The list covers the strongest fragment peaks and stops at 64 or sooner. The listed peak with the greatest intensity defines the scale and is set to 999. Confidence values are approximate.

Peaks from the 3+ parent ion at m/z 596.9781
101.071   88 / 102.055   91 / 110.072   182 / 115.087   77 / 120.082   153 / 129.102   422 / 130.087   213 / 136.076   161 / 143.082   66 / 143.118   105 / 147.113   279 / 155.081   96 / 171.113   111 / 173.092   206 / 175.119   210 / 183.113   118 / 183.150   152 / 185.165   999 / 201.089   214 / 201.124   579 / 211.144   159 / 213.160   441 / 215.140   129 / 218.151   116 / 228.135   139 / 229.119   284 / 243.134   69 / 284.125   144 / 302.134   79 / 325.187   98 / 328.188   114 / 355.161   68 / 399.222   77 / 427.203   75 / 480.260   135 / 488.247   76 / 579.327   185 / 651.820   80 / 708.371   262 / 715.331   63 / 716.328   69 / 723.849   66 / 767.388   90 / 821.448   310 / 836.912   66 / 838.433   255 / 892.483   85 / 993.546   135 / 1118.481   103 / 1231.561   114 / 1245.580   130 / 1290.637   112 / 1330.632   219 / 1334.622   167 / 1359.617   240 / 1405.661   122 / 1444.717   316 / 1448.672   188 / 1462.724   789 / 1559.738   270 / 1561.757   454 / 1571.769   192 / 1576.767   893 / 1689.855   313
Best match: not identified
Precursor neutral mass: 1787.912 Da

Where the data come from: In terms of species, the sample is from Bacillus subtilis subsp. subtilis str. 168. Sample conditions: strain: 168. The digesting enzyme was trypsin. Measured on Q Exactive.